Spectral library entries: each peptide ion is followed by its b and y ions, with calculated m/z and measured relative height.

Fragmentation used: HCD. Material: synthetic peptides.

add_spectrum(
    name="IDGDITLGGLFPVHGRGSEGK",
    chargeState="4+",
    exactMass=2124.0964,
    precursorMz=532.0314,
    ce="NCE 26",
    peakList=[(699.368, 100, "y_14++"), (512.270, 73, "y_10++"), (585.804, 45, "y_11++"), (670.857, 22, "y_13++"), (755.910, 19, "y_15++"), (671.345, 18, "y_20+++"), (806.434, 13, "y_16++"), (229.118, 12, "b_2"), (615.298, 11, "b_6"), (401.167, 10, "b_4"), (466.581, 9, "y_14+++"), (504.276, 9, "y_15+++"), (390.872, 8, "y_11+++"), (642.346, 8, "y_12++"), (842.425, 7, "b_9"), (341.849, 6, "y_10+++"), (414.210, 5, "y_8++"), (514.251, 5, "b_5"), (204.134, 4, "y_2"), (633.331, 4, "y_6"), (690.353, 4, "y_7"), (1023.533, 4, "y_10"), (955.509, 3, "b_10"), (286.140, 2, "b_3"), (447.574, 2, "y_13+++"), (463.744, 2, "y_9++"), (633.002, 2, "y_19+++"), (827.412, 2, "y_8"), (147.113, 1, "y_1"), (575.653, 1, "y_17+++"), (728.383, 1, "b_7")]
)

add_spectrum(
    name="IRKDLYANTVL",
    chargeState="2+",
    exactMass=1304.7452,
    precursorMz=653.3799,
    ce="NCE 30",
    peakList=[(538.298, 100, "b_9++"), (587.833, 82, "b_10++"), (860.499, 33, "b_7"), (974.542, 28, "b_8"), (231.170, 27, "y_2"), (789.462, 27, "b_6"), (1075.589, 22, "b_9"), (487.775, 18, "b_8++"), (626.398, 17, "b_5"), (513.314, 12, "b_4"), (430.753, 10, "b_7++"), (132.102, 7, "y_1"), (270.192, 7, "b_2"), (332.218, 5, "y_3"), (596.838, 5, "y_10++"), (1174.658, 5, "b_10"), (398.287, 3, "b_3"), (395.235, 2, "b_6++"), (446.261, 2, "y_4")]
)

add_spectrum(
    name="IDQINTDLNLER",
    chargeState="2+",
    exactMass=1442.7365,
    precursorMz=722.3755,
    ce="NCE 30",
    peakList=[(974.490, 100, "y_8"), (357.177, 84, "b_3"), (1087.574, 38, "y_9"), (860.447, 34, "y_7"), (644.373, 26, "y_5"), (229.118, 21, "b_2"), (759.400, 21, "y_6"), (531.289, 13, "y_4"), (1330.660, 11, "y_11"), (304.162, 9, "y_2"), (175.119, 8, "y_1"), (470.261, 8, "b_4"), (417.246, 7, "y_3"), (1215.633, 7, "y_10"), (584.304, 4, "b_5"), (800.378, 3, "b_7")]
)

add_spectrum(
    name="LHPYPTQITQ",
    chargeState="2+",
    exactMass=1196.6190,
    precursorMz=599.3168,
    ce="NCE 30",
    peakList=[(147.076, 100, "y_1"), (248.124, 84, "y_2"), (837.425, 40, "b_7"), (251.150, 39, "b_2"), (950.509, 34, "b_8"), (511.266, 19, "b_4"), (1051.557, 16, "b_9"), (590.314, 14, "y_5"), (687.367, 8, "y_6"), (419.216, 4, "b_7++"), (709.367, 4, "b_6"), (526.282, 3, "b_9++")]
)

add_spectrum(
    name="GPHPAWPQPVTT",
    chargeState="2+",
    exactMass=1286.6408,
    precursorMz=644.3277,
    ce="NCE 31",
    peakList=[(871.421, 100, "b_8"), (646.310, 57, "b_6"), (221.113, 37, "y_2"), (417.234, 34, "y_4"), (436.214, 31, "b_8++"), (1067.542, 22, "b_10"), (292.140, 16, "b_3"), (484.741, 16, "b_9++"), (372.185, 10, "b_7++"), (120.066, 9, "y_1"), (460.230, 9, "b_5"), (743.362, 8, "b_7"), (534.275, 5, "b_10++"), (642.346, 5, "y_6"), (389.193, 3, "b_4"), (584.799, 3, "b_11++"), (323.658, 2, "b_6++"), (828.425, 2, "y_7")]
)

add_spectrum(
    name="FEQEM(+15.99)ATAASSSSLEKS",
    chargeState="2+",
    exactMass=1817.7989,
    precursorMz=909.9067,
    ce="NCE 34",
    peakList=[(234.145, 100, "y_2"), (277.118, 98, "b_2"), (895.437, 84, "y_9"), (1067.521, 81, "y_11"), (824.400, 78, "y_8"), (966.474, 78, "y_10"), (1138.559, 66, "y_12"), (363.187, 50, "y_3"), (534.219, 36, "b_4"), (737.368, 36, "y_7"), (563.304, 34, "y_5"), (650.336, 28, "y_6"), (476.271, 27, "y_4"), (1285.594, 23, "y_13"), (681.255, 13, "b_5"), (1414.637, 12, "y_14"), (752.292, 10, "b_6"), (995.414, 7, "b_9"), (924.377, 6, "b_8"), (853.340, 5, "b_7")]
)

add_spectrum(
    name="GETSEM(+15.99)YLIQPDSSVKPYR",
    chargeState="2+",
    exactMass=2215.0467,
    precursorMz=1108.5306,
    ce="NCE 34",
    peakList=[(1048.542, 100, "y_9"), (1176.601, 51, "y_10"), (1289.685, 45, "y_11"), (836.462, 43, "y_7"), (435.235, 38, "y_3"), (1402.769, 24, "y_12"), (563.330, 12, "y_4"), (1565.832, 10, "y_13"), (175.119, 9, "y_1"), (951.489, 7, "y_8"), (927.376, 6, "b_8"), (814.292, 5, "b_7"), (187.071, 4, "b_2"), (288.119, 4, "b_3"), (504.194, 4, "b_5"), (651.229, 4, "b_6"), (662.398, 4, "y_5"), (749.430, 4, "y_6"), (338.182, 2, "y_2"), (1040.460, 1, "b_9")]
)